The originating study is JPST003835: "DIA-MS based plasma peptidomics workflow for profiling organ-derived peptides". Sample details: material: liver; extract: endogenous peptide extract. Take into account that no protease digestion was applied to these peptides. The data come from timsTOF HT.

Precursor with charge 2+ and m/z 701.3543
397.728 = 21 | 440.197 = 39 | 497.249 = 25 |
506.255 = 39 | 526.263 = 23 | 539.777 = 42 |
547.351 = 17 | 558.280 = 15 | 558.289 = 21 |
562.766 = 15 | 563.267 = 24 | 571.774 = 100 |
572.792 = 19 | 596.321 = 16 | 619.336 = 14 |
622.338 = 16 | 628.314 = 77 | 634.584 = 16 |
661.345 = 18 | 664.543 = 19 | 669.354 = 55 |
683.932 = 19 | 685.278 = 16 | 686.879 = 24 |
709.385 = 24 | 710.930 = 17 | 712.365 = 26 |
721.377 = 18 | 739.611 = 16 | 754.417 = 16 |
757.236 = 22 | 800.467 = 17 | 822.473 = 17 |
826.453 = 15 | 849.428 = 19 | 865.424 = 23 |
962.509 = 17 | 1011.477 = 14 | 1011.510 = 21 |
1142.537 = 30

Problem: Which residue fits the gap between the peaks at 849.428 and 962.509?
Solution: It works out to 113.081, which fits leucine or isoleucine (L/I) (residue mass 113.084).

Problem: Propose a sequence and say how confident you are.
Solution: {"(ac)-M(ox)LHLRSSQMLQ": "very likely, 95%"}

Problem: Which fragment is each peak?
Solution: 571.774 -> b9(2+), 628.314 -> b10(2+), 669.354 -> prec-CH4SO(2+), 440.197 -> b3, 506.255 -> b8(2+), 1142.537 -> b9, 497.249 -> b8-H2O(2+), 709.385 -> b5, 563.267 -> b9-NH3(2+), 865.424 -> b7-H2O, 1011.510 -> b8, 849.428 -> y7, 962.509 -> y8, 562.766 -> b9-H2O(2+)

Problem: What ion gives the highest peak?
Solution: m/z 571.774 = b9(2+); the first 9 residues (MLHLRSSQM), charge 2+.

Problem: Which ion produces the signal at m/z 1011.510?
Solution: For m/z 1011.510, the assignment is b8: the first 8 residues (MLHLRSSQ), charge 1+.